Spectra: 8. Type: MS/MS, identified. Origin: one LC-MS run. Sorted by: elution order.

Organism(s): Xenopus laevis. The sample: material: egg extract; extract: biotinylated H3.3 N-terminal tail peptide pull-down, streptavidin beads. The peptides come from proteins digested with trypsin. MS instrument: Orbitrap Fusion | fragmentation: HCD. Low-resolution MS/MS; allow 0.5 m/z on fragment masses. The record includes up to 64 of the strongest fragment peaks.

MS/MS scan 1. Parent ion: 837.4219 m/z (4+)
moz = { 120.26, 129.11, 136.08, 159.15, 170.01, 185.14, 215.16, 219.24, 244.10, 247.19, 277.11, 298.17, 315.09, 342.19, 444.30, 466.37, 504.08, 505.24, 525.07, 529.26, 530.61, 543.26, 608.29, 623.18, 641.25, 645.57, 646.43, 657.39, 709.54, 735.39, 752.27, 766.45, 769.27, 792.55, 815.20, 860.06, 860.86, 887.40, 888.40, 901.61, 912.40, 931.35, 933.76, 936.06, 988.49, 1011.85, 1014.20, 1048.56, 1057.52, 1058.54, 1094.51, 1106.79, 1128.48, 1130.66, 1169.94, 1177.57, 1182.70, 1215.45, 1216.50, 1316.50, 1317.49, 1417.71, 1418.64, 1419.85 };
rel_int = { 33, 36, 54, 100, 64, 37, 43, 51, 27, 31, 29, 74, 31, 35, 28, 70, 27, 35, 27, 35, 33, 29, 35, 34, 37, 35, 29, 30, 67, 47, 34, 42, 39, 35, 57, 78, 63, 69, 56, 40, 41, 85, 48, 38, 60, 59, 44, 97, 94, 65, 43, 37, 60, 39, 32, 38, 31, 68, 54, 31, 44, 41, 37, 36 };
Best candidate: WQNNLLPSRQFGYIVLTTSAGIMDHEEAR
Match confidence: 0.90
Modifications: none; Monoisotopic mass: 3345.6564 Da; Mass error: +0.6 ppm; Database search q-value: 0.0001
Annotation: y(4)+ (504.08) | y(5)+ (641.25) | y(7)+ (887.40) | y(7)++ (444.30) | y(9)+ (1057.52) | y(10)+ (1128.48) | y(11)+ (1215.45) | y(12)+ (1316.50) | y(13)+ (1417.71) | y(15)++ (815.20) | y(27)+++ (1011.85) | b(2)+ (315.09) | b(4)+ (543.26) | b(6)+ (769.27) | b(4)-H2O+ (525.07) | F immonium (120.26) | Y immonium (136.08) | W immonium (159.15) | y(9)+ 13C (1058.54) | y(11)+ 13C (1216.50) | y(13)+ 13C (1418.64)

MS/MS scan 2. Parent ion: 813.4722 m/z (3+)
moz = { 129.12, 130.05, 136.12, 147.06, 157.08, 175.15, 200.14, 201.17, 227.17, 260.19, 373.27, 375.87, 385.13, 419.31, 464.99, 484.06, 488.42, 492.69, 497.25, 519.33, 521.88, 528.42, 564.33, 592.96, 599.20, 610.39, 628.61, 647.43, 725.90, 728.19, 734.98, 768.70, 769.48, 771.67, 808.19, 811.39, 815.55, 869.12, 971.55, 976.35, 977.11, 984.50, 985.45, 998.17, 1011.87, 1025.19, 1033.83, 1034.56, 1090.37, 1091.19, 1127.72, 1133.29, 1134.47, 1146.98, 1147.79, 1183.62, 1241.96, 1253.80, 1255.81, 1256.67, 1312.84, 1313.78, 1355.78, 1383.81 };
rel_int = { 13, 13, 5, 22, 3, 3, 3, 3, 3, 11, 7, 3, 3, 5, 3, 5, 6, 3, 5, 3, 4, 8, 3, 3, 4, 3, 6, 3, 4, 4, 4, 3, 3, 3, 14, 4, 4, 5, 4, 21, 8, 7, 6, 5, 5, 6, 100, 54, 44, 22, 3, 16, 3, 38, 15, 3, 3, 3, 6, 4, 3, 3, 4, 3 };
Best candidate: RQVLLSASEAAEVILRVDDIIK
Match confidence: 0.99
Modifications: none; Monoisotopic mass: 2437.3904 Da; Mass error: +1.8 ppm; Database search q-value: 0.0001
Annotation: y(1)+ (147.06) | y(2)+ (260.19) | y(3)+ (373.27) | y(4)+ (488.42) | y(11)+ (1312.84) | y(12)+ (1383.81) | b(4)+ (497.25) | b(5)+ (610.39) | b(9)+ (984.50) | b(12)+ (1255.81) | b(16)++ (869.12) | b(18)++ (976.35) | b(19)++ (1033.83) | b(20)++ (1090.37) | b(21)++ (1146.98) | a(1)+ or y(1)-H2O+ (129.12) | b(12)+ 13C (1256.67) | y(11)+ 13C (1313.78)

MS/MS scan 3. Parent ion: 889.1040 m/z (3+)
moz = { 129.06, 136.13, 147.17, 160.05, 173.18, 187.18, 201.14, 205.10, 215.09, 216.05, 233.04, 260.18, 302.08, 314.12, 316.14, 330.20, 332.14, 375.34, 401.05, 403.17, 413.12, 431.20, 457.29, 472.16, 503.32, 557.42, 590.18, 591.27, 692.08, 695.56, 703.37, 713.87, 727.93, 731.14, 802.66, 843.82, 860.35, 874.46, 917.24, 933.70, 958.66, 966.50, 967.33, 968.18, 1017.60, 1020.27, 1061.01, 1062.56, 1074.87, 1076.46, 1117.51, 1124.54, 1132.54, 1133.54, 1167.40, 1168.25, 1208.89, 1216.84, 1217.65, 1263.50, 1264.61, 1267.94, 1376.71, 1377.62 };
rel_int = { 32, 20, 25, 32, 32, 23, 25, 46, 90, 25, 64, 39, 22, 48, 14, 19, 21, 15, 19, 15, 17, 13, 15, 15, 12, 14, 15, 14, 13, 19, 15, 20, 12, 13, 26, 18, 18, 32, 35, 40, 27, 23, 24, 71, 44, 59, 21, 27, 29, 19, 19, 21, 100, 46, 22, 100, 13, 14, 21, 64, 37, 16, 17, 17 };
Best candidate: MTVADDVTLDDLIMAKDDLSGADIK
Match confidence: 0.99
Modifications: none; Monoisotopic mass: 2664.2874 Da; Mass error: +1.0 ppm; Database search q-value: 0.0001
Annotation: y(1)+ (147.17) | y(2)+ (260.18) | y(3)+ (375.34) | y(5)+ (503.32) | y(6)+ (590.18) | y(7)+ (703.37) | y(9)+ (933.70) | y(11)+ (1132.54) | y(12)+ (1263.50) | y(13)+ (1376.71) | y(16)++ (860.35) | y(17)++ (917.24) | y(18)++ (967.33) | y(20)++ (1074.87) | y(22)++ (1167.40) | y(24)++ (1267.94) | b(2)+ (233.04) | b(3)+ (332.14) | b(4)+ (403.17) | y(1)-H2O+ (129.06) | y(18)-H2O++ (958.66) | b(2)-H2O+ (215.09) | b(3)-H2O+ (314.12) | a(2)+ (205.10) | b(15)++ or y(15)++ (802.66) | y(11)+ 13C (1133.54) | y(12)+ 13C (1264.61) | y(13)+ 13C (1377.62)

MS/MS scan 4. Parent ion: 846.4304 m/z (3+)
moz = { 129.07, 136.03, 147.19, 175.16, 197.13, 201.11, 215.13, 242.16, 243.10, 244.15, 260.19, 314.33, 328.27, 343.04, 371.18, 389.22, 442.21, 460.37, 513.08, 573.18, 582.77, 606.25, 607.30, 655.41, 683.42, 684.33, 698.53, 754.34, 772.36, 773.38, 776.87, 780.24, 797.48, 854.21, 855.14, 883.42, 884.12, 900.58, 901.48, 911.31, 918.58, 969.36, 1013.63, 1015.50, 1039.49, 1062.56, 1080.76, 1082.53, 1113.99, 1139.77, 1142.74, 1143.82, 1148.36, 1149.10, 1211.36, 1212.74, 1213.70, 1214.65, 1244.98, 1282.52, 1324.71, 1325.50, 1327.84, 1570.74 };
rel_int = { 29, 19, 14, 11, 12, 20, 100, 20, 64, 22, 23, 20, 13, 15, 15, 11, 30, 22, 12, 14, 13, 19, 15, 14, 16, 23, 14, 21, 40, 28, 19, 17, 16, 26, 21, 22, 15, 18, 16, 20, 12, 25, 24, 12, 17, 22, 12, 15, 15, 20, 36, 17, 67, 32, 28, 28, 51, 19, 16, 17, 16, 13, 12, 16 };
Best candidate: LEGDSTDLHDQIAELQAQIAELK
Match confidence: 0.99
Modifications: none; Monoisotopic mass: 2536.2657 Da; Mass error: +1.5 ppm; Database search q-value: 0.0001
Annotation: y(1)+ (147.19) | y(2)+ (260.19) | y(3)+ (389.22) | y(4)+ (460.37) | y(5)+ (573.18) | y(7)+ (772.36) | y(8)+ (900.58) | y(9)+ (1013.63) | y(10)+ (1142.74) | y(11)+ (1213.70) | y(15)++ (854.21) | y(21)++ (1148.36) | y(22)++ (1212.74) | b(2)+ (243.10) | b(11)+ (1211.36) | b(11)++ (606.25) | b(12)+ (1324.71) | b(13)++ (698.53) | b(19)++ (1039.49) | b(21)++ (1139.77) | y(1)-H2O+ (129.07) | y(2)-H2O+ (242.16) | y(3)-H2O+ (371.18) | y(6)-H2O+ (683.42) | y(6)-NH3+ (684.33) | a(2)+ (215.13) | b(16)++ or y(8)-NH3+ (883.42) | y(10)+ 13C (1143.82) | y(11)+ 13C (1214.65)

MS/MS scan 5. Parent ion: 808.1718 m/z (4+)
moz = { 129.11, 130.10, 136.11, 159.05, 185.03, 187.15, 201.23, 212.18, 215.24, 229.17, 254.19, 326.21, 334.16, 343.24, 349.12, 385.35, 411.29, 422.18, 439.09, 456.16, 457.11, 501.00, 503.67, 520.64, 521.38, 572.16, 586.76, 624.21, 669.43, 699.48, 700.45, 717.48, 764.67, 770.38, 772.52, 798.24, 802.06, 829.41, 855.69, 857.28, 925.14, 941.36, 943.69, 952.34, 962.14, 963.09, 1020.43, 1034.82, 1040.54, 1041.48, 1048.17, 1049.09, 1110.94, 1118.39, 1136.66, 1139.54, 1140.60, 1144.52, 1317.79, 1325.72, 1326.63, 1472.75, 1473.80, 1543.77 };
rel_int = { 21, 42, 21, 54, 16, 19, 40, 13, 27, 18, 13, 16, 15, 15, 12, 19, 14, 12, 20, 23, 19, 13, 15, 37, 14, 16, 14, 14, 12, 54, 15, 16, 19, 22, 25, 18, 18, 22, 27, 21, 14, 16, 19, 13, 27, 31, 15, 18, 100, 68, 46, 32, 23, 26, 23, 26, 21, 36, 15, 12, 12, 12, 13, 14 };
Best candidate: ITGIKDFSWSPGGNIIAFWVPEDKDIPAR
Match confidence: 0.90
Modifications: none; Monoisotopic mass: 3228.6608 Da; Mass error: -0.8 ppm; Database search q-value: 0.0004
Annotation: y(3)+ (343.24) | y(4)+ (456.16) | y(6)+ (699.48) | y(9)+ (1040.54) | y(9)++ (520.64) | y(10)+ (1139.54) | y(11)+ (1325.72) | y(12)+ (1472.75) | y(13)+ (1543.77) | y(13)++ (772.52) | y(14)++ (829.41) | y(19)++ (1048.17) | b(2)+ (215.24) | b(4)+ (385.35) | b(21)++ (1144.52) | b(26)+++ (963.09) | y(3)-NH3+ (326.21) | y(17)-H2O++ (962.14) | b(3)-H2O+ (254.19) | a(2)+ (187.15) | W immonium (159.05) | y(6)+ 13C (700.45) | y(9)+ 13C (1041.48) | y(10)+ 13C (1140.60) | y(11)+ 13C (1326.63) | y(12)+ 13C (1473.80)

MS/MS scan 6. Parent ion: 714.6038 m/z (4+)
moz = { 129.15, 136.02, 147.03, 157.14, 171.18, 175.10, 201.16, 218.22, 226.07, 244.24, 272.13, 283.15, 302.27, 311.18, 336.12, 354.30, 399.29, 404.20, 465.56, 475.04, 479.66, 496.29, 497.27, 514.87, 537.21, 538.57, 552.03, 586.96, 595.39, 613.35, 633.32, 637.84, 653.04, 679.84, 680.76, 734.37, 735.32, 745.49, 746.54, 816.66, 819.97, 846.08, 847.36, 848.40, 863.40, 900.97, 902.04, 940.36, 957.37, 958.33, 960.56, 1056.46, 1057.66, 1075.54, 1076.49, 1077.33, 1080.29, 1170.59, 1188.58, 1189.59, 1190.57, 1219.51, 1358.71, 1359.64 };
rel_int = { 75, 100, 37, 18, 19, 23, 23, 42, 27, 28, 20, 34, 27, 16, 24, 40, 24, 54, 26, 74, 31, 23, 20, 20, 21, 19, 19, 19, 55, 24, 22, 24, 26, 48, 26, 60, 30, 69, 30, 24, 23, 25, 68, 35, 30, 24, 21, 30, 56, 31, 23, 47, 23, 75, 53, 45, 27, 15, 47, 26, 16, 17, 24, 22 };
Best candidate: SSDNAPQKEVYFMGLIDILTHYDAK
Match confidence: 0.99
Modifications: none; Monoisotopic mass: 2854.3847 Da; Mass error: +0.5 ppm; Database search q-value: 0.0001
Annotation: y(1)+ (147.03) | y(2)+ (218.22) | y(4)+ (496.29) | y(5)+ (633.32) | y(6)+ (734.37) | y(7)+ (847.36) | y(8)+ (960.56) | y(9)+ (1075.54) | y(10)+ (1188.58) | y(12)+ (1358.71) | y(12)++ (679.84) | y(13)++ (745.49) | b(2)+ (175.10) | b(4)+ (404.20) | b(5)+ (475.04) | b(9)+ (957.37) | b(9)++ (479.66) | b(10)+ (1056.46) | b(11)+ (1219.51) | y(1)-H2O+ (129.15) | y(2)-NH3+ (201.16) | y(10)-H2O+ (1170.59) | b(3)-H2O+ (272.13) | b(9)-NH3+ (940.36) | Y immonium (136.02) | y(6)+ 13C (735.32) | y(7)+ 13C (848.40) | b(9)+ 13C (958.33) | y(9)+ 13C (1076.49) | y(10)+ 13C (1189.59) | y(12)+ 13C (1359.64)

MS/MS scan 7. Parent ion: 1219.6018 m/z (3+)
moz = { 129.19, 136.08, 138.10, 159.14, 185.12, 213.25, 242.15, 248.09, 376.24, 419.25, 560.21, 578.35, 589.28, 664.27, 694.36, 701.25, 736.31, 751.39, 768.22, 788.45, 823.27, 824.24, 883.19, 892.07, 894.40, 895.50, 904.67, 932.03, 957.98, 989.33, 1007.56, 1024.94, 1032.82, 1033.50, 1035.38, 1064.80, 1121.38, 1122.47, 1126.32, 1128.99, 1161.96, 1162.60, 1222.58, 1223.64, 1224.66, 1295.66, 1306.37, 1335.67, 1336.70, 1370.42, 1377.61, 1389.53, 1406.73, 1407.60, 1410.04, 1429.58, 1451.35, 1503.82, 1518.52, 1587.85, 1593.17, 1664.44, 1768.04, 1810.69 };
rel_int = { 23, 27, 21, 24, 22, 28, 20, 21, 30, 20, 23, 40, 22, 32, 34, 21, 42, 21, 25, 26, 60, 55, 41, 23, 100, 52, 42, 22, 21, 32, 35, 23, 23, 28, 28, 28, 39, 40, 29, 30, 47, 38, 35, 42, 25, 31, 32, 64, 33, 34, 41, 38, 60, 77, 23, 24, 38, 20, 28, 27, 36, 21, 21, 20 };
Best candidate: LVEFLSYHNNSTLQFEAAWALTNIASGTSDQTK
Match confidence: 0.99
Modifications: none; Monoisotopic mass: 3655.7795 Da; Mass error: +1.1 ppm; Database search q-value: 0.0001
Annotation: y(2)+ (248.09) | y(3)+ (376.24) | y(5)+ (578.35) | y(7)+ (736.31) | y(8)+ (823.27) | y(9)+ (894.40) | y(10)+ (1007.56) | y(11)+ (1121.38) | y(12)+ (1222.58) | y(13)+ (1335.67) | y(14)+ (1406.73) | b(2)+ (213.25) | b(8)+ (989.33) | b(13)+ (1518.52) | b(18)++ (1033.50) | b(19)++ (1126.32) | b(20)++ (1161.96) | y(1)-H2O+ (129.19) | y(5)-H2O+ (560.21) | a(2)+ (185.12) | Y immonium (136.08) | W immonium (159.14) | y(9)+ 13C (895.50) | y(13)+ 13C (1336.70)

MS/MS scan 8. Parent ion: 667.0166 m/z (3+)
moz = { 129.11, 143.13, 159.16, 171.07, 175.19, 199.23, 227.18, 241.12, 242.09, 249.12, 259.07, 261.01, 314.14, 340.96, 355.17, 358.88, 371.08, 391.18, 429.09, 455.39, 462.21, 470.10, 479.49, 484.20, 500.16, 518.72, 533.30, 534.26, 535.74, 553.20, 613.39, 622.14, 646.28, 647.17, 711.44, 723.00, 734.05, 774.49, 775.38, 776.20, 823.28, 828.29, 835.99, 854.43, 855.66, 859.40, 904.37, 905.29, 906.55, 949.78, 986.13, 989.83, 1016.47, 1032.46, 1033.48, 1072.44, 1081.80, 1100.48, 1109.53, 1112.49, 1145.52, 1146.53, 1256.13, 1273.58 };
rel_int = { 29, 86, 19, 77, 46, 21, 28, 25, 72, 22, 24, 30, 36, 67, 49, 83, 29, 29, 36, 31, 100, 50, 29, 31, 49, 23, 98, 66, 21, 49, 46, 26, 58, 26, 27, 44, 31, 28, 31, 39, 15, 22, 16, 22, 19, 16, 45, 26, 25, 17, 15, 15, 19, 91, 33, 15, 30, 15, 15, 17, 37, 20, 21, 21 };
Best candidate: GLEAEILQLQEELAASER
Match confidence: 0.99
Modifications: none; Monoisotopic mass: 1998.0269 Da; Mass error: +0.5 ppm; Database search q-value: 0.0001
Annotation: y(1)+ (175.19) | y(3)+ (391.18) | y(4)+ (462.21) | y(5)+ (533.30) | y(6)+ (646.28) | y(7)+ (775.38) | y(8)+ (904.37) | y(9)+ (1032.46) | y(10)+ (1145.52) | y(11)+ (1273.58) | b(2)+ (171.07) | b(4)+ (371.08) | b(5)+ (500.16) | b(8)+ (854.43) | b(9)++ (484.20) | b(13)++ (734.05) | a(2)+ (143.13) | y(6)+ 13C (647.17) | y(8)+ 13C (905.29) | y(9)+ 13C (1033.48) | y(10)+ 13C (1146.53)